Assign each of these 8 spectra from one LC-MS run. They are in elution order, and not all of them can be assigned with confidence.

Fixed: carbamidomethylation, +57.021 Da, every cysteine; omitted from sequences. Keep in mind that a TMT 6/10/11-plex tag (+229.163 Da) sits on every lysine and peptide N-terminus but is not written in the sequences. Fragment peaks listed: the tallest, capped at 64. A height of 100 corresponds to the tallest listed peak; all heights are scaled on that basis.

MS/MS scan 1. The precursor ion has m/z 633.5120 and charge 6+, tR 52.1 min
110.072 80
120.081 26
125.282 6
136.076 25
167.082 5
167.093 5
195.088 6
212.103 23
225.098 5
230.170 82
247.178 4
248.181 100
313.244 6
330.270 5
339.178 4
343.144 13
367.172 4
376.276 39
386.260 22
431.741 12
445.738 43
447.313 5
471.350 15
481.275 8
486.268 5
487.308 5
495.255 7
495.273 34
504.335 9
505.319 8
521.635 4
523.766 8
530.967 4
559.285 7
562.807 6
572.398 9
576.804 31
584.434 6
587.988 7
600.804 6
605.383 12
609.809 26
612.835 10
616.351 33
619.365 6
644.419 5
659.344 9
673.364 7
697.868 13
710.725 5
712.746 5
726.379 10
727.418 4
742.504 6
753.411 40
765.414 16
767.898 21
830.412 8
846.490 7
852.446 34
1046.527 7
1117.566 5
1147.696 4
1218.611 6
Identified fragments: 376.276 y1; 504.335 y2; 605.383 y3; 765.414 y4; 852.446 y5; 495.255 y6++; 1046.527 y7; 523.766 y7++; 1117.566 y8; 559.285 y8++; 1218.611 y9; 609.809 y9++; 659.344 y10++; 830.412 y13++; 710.725 y15+++; 616.351 b4; 753.411 b5; 445.738 b6++; 495.273 b7++; 576.804 b8++; 697.868 b10++; 726.379 b11++; 712.746 b15+++; 487.308 y2-NH3; 600.804 y9-H2O++; 486.268 b7-H2O++; 767.898 b12-H2O++; 167.093 int. GH-CO; 195.088 int. GH; 212.103 int. PN; 225.098 int. HS; 343.144 int. PNM; 367.172 int. TAGH; 471.350 int. LK; 584.434 int. LLK; 110.072 immonium H; 136.076 immonium Y; 230.170 intact tag
Ranking:
1. ALSDHHVYLEGTLLKPNMVTAGHSCTQK isolated at M+1 (confidence 99%)

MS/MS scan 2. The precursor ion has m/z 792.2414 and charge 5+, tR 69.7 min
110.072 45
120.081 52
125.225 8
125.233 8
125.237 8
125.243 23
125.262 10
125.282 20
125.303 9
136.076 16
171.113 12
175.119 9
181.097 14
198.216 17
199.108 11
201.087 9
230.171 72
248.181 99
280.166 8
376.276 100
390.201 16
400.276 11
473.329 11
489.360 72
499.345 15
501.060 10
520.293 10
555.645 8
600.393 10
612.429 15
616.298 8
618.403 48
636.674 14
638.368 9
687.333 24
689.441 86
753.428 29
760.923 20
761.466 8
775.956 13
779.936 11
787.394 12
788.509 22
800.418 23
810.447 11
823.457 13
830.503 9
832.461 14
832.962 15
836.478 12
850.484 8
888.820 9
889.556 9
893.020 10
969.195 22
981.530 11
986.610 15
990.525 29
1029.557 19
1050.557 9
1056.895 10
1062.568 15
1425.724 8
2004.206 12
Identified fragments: 376.276 y1; 489.360 y2; 618.403 y3; 689.441 y4; 788.509 y5; 889.556 y6; 986.610 y7; 400.276 b2; 499.345 b3; 612.429 b4; 830.503 b6; 753.428 b12++; 832.461 b14++; 636.674 b16+++; 990.525 b23+++; 600.393 y3-H2O; 823.457 b14-H2O++; 171.113 int. LG; 181.097 int. TP-H2O; 199.108 int. TP; 201.087 int. AE; 110.072 immonium H; 136.076 immonium Y; 230.171 intact tag; 832.962 b14++ isotope
Ranking:
1. AVVLMSHLGRPDGTPM[+15.9949]PDKYSLEPTVAELK isolated at M+2 (confidence 85%)

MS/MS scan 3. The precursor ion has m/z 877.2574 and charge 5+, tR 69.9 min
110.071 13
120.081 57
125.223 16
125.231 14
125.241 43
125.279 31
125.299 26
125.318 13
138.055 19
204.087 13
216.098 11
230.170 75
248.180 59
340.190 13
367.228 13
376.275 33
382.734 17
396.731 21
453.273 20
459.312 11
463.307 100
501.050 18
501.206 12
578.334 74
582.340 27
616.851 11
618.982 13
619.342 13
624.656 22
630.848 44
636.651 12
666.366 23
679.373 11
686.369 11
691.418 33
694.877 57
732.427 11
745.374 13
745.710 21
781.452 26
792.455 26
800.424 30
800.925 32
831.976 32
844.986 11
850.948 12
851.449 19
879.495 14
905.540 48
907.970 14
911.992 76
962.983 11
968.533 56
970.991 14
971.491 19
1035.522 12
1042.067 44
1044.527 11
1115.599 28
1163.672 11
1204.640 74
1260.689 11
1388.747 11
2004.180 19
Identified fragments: 376.275 y1; 463.307 y2; 578.334 y3; 691.418 y4; 1204.640 y8; 781.452 y9++; 831.976 y10++; 911.992 y11++; 968.533 y12++; 1042.067 y13++; 1115.599 y14++; 367.228 b1; 679.373 b5; 340.190 b5++; 792.455 b6; 396.731 b6++; 905.540 b7; 453.273 b7++; 1260.689 b11-CH4SO; 1388.747 b13-CH4SO; 216.098 int. NT; 459.312 int. TK; 619.342 int. CTK; 732.427 int. LCTK; 110.071 immonium H; 120.081 immonium F; 230.170 intact tag
Ranking:
1. HTGPGILSM[+15.9949]ANAGPNTNGSQFFLCTKPTEWLDSK isolated at M+2 (confidence 65%)
2. HTGPGILSM[+15.9949]ANAGPNTN[+0.9840]GSQFFLCTKPTEWLDSK isolated at M+1 (confidence 15%)
The extra dalton could be deamidation or an isotope peak.

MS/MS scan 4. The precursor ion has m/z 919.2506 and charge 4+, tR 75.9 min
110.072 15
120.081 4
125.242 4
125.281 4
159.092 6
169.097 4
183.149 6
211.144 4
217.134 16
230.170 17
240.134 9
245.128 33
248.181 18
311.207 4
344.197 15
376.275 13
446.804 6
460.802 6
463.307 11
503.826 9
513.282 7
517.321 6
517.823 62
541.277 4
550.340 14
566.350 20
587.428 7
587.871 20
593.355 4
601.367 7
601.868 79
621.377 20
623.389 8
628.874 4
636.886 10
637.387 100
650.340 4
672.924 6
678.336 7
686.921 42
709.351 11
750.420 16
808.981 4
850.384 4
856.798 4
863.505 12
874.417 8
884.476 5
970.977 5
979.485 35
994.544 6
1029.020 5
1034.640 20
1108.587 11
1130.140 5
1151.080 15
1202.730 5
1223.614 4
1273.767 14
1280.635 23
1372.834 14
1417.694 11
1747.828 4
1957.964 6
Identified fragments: 376.275 y1; 463.307 y2; 550.340 y3; 621.377 y4; 750.420 y5; 863.505 y6; 994.544 y7; 1108.587 y8; 1223.614 y9; 1280.635 y10; 1417.694 y11; 709.351 y11++; 1747.828 y14; 874.417 y14++; 1957.964 y16; 979.485 y16++; 1029.020 y17++; 1151.080 y19++; 587.428 b1; 460.802 b4++; 1034.640 b5; 517.823 b5++; 566.350 b6++; 1202.730 b7; 601.868 b7++; 1273.767 b8; 637.387 b8++; 1372.834 b9; 686.921 b9++; 808.981 b11++; 970.977 y16-NH3++; 593.355 b7-NH3++; 628.874 b8-NH3++; 169.097 int. PA; 183.149 int. PI-CO; 211.144 int. PI; 217.134 int. PF-CO; 240.134 int. PAA; 245.128 int. PF; 344.197 int. VPF; 541.277 int. PISGW; 678.336 int. PISGWH; 110.072 immonium H; 120.081 immonium F; 159.092 immonium W; 230.170 intact tag
Ranking:
1. KIGYNPAAVPFVPISGWHGDNMLEASSK isolated at M+1 (confidence 99%)

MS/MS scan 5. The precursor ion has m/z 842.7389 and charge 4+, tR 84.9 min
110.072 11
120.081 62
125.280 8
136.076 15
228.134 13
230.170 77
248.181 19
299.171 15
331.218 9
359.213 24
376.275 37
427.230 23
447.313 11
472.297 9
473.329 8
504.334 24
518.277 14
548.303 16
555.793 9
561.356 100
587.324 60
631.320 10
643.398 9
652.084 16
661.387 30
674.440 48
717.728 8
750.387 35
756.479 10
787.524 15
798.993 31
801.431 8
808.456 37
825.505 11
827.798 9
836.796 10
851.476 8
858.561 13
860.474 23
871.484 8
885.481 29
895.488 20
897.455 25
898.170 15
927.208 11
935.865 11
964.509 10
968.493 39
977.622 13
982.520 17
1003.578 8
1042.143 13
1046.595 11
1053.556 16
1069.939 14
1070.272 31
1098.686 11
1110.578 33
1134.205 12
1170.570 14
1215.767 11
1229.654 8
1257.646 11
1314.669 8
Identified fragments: 376.275 y1; 447.313 y2; 504.334 y3; 561.356 y4; 674.440 y5; 787.524 y6; 858.561 y7; 1215.767 y10; 798.993 y13++; 977.622 y14++; 652.084 y14+++; 1042.143 y15++; 1098.686 y16++; 1134.205 y17++; 756.479 y17+++; 927.208 y21+++; 359.213 b1; 472.297 b2; 587.324 b3; 750.387 b4; 897.455 b5; 968.493 b6; 1170.570 b8; 885.481 b11++; 717.728 b14+++; 836.796 b17+++; 860.474 b18+++; 898.170 b19+++; 935.865 b20+++; 331.218 a1; 228.134 int. LGG; 299.171 int. LGGA; 120.081 immonium F; 136.076 immonium Y; 230.170 intact tag
Ranking:
1. ELDYFAMALEKPQRPFLAILGGAK isolated at M+2 (confidence 99%)

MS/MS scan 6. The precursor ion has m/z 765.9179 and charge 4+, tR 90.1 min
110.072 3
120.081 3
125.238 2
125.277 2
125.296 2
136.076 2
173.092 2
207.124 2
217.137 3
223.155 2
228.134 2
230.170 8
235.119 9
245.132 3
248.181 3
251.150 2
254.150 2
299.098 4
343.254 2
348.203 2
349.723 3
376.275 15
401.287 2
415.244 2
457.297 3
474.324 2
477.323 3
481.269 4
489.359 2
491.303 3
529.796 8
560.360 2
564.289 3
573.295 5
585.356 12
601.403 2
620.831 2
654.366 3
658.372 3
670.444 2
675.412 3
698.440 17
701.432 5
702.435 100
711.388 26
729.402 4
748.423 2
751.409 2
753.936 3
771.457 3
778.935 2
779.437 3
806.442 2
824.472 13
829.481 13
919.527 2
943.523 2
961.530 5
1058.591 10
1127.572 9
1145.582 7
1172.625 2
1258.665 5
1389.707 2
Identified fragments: 376.275 y1; 491.303 y2; 654.366 y3; 711.388 y4; 824.472 y5; 961.530 y6; 481.269 y6++; 1058.591 y7; 529.796 y7++; 1172.625 y8; 729.402 y11++; 778.935 y12++; 343.254 b1; 457.297 b2; 585.356 b3; 698.440 b4; 829.481 b5; 943.523 b6; 1145.582 b8; 1258.665 b9; 1389.707 b10; 1127.572 b8-H2O; 670.444 a4; 173.092 int. TA; 207.124 int. PH-CO; 217.137 int. LM-CO; 223.155 int. HI-CO; 228.134 int. LN; 235.119 int. PH; 245.132 int. LM; 251.150 int. HI; 348.203 int. PHI; 110.072 immonium H; 136.076 immonium Y; 230.170 intact tag; 779.437 y12++ isotope
Ranking:
1. INQLMNDSLMLVTALNPHIGYDK isolated at M+2 (confidence 99%)

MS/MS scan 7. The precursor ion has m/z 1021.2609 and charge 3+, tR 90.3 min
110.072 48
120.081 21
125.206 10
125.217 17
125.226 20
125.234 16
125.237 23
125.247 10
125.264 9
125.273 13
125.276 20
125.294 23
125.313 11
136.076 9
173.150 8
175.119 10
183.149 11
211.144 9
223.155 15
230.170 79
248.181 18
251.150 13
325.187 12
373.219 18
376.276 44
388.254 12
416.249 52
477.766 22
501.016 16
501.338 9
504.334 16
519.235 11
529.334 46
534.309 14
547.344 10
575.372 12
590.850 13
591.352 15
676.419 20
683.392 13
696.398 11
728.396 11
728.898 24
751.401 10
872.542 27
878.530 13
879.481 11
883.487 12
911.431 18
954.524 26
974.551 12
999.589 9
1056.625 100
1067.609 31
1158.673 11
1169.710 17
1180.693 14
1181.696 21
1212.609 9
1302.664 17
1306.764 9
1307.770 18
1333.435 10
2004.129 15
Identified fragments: 376.276 y1; 504.334 y2; 575.372 y3; 676.419 y4; 872.542 y6; 1056.625 y8; 1169.710 y9; 1306.764 y10; 416.249 b1; 529.334 b2; 883.487 b6; 954.524 b7; 1067.609 b8; 1180.693 b9; 501.338 a2; 183.149 int. LP-CO; 211.144 int. LP; 223.155 int. IH-CO; 251.150 int. IH; 110.072 immonium H; 230.170 intact tag; 1181.696 b9 isotope; 1307.770 y10 isotope
Ranking:
1. WLPAGEALLQM[+15.9949]IAIHLPSPVTAQK isolated at M+3 (confidence 99%)

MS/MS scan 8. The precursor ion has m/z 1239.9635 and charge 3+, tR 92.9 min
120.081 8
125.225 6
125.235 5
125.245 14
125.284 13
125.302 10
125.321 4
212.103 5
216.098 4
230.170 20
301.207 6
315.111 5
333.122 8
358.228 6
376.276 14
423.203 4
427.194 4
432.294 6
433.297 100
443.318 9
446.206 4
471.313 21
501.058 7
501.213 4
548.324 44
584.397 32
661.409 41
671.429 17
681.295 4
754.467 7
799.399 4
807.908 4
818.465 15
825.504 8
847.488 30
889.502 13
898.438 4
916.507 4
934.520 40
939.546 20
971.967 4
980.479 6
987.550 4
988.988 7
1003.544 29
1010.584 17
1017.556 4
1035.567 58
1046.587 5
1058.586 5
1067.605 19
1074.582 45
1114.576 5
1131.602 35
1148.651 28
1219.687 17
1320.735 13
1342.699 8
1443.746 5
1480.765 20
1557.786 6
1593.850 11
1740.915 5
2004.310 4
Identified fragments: 376.276 y1; 433.297 y2; 548.324 y3; 661.409 y4; 847.488 y5; 934.520 y6; 1035.567 y7; 1148.651 y8; 1219.687 y9; 1320.735 y10; 1480.765 y11; 1593.850 y12; 1740.915 y13; 301.207 b1; 358.228 b2; 471.313 b3; 584.397 b4; 671.429 b5; 818.465 b6; 889.502 b7; 1003.544 b8; 1074.582 b9; 1131.602 b10; 1342.699 b12; 1443.746 b13; 1557.786 b14; 916.507 y6-H2O; 1017.556 y7-H2O; 754.467 b6-CH4SO; 825.504 b7-CH4SO; 939.546 b8-CH4SO; 1010.584 b9-CH4SO; 1067.605 b10-CH4SO; 1114.576 b10-NH3; 443.318 a3; 1046.587 a9; 212.103 int. PN; 216.098 int. NT; 333.122 int. M[+15.9949]AN; 423.203 int. QFF; 427.194 int. PNTN; 446.206 int. ICTA; 120.081 immonium F; 230.170 intact tag
Ranking:
1. AGILSM[+15.9949]ANAGPNTNGSQFFICTAITSWLDGK isolated at M+1 (confidence 98%)

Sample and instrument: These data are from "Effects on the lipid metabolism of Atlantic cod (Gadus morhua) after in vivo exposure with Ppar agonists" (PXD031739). The sample is from Gadus morhua. Recorded for this sample: material: liver. enzyme=trypsin. The instrument was Q Exactive, and the fragmentation method was HCD.